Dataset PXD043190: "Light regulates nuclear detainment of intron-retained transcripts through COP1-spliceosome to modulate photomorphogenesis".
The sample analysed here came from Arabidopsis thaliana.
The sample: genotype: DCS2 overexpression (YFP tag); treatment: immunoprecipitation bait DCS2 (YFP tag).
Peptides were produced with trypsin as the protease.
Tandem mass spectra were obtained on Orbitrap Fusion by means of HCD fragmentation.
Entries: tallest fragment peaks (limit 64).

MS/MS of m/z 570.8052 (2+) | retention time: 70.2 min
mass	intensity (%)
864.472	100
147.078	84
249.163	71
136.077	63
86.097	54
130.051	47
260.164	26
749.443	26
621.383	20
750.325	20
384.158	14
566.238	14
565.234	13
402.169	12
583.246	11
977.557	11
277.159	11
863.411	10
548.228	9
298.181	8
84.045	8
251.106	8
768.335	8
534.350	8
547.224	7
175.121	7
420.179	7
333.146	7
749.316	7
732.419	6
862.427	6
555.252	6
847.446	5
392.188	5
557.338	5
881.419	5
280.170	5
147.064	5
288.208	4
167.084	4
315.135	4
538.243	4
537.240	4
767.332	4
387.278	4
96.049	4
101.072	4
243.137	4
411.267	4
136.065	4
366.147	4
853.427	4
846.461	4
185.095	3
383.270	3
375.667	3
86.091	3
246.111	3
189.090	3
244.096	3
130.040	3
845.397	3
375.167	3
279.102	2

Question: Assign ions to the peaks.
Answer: y7 at 864.47; a2 at 249.16; imm Y at 136.08; imm L/I at 86.10; y6 at 749.44; y5 at 621.38; y8 at 977.56; b2 at 277.16; imm Q-NH3 at 84.05; y4 at 534.35; y1 at 175.12; y6-NH3 at 732.42; y7-NH3 at 847.45; b3 at 392.19; y2 at 288.21; y3 at 387.28; imm Q at 101.07; b7 at 853.43; y7-H2O at 846.46; DQ internal at 244.10

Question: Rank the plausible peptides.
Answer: YIDQSFVLR (very high)

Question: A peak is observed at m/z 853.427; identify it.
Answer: m/z 853.427 = b7; the first 7 residues (YIDQSFV), charge 1+.

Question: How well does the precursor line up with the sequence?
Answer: The calculated m/z is 570.8060, so the error is -1.5 ppm.